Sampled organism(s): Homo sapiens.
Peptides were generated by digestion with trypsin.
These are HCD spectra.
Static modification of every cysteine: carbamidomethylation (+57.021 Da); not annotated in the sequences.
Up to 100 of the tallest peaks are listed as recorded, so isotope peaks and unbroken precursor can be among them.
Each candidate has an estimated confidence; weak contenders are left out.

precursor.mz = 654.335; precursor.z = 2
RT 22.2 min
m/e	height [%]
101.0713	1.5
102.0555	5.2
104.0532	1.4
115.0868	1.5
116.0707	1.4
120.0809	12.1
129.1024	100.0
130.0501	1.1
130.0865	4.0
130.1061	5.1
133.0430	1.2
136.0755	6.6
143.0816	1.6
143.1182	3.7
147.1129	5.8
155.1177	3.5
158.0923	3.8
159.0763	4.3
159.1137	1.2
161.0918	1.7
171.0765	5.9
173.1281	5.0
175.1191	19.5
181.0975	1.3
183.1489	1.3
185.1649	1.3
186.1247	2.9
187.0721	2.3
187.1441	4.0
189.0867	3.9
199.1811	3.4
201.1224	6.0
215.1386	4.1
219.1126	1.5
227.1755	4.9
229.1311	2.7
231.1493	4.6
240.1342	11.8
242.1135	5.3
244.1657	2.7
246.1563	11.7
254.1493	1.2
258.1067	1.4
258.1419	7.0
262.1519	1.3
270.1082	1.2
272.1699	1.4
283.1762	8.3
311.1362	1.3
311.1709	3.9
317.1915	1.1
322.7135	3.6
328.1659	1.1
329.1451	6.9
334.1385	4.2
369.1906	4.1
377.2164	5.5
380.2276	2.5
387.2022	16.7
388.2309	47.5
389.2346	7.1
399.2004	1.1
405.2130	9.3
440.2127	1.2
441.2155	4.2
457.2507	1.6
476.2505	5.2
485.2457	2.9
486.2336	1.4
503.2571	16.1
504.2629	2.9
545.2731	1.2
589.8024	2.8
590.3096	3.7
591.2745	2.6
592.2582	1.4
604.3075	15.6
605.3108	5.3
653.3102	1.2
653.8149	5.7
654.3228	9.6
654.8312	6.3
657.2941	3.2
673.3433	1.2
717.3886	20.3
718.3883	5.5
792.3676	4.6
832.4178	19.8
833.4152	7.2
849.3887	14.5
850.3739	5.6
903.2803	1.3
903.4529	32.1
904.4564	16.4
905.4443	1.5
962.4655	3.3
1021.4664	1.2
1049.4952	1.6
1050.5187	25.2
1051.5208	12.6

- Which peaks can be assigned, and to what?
  y1 +R 175.12; y2 +A 246.16; y3 +A 317.19; y4 +A 388.23; y5 +D 503.26; y6 +T 604.31; y7 +L 717.39; y8 +D 832.42; y9 +A 903.45; y10 +F 1050.52; b1 +(+42.01)-S 130.05; b2 +K 258.14; b3 +F 405.21; b4 +A 476.25; b5 +D 591.27; y1-NH3 158.09; y2-NH3 229.13; y5-H2O 485.25; y5-NH3 486.23; b2-H2O 240.13; b3-H2O 387.20; a1 102.06; a3 377.22; internal AA-CO 115.09; internal AA 143.08; internal AD-CO 159.08; internal AD 187.07; internal LT-CO 187.14; internal LT 215.14; internal FA 219.11; internal DAA 258.11; internal DAAA 329.15; internal FAD 334.14; immonium F 120.08; y4 iso1 389.23; y5 iso1 504.26; y6 iso1 605.31; y7 iso1 718.39; y8 iso1 833.42; y9 iso1 904.46; y10 iso1 1051.52

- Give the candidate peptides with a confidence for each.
    (+42.01)-SKFADLTDAAAR	99%

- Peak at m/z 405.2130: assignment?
  Peak m/z 405.2130 -> b3: the first 3 residues (SKF), charge 1+.

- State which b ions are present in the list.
  b1, b2, b3, b4 and b5.

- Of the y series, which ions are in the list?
  y1, y2, y3, y4, y5, y6, y7, y8, y9 and y10.